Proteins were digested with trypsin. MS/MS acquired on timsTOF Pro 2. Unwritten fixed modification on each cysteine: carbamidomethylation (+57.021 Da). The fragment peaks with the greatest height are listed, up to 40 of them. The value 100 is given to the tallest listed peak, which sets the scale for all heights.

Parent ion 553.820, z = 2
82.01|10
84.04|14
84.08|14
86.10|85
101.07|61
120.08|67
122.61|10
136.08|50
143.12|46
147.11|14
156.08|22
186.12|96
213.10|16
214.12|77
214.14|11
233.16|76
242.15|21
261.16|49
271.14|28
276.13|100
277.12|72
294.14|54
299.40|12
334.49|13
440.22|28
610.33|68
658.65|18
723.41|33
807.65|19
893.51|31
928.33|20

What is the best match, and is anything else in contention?
  NVGILGIGGLGH - very high

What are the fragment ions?
186.12 -> a2, 86.10 -> imm(L/I), 214.12 -> b2, 610.33 -> y7, 723.41 -> y8, 893.51 -> y10, 271.14 -> b3, 440.22 -> y5, 156.08 -> y1, 213.10 -> y2

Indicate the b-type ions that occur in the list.
b2 and b3.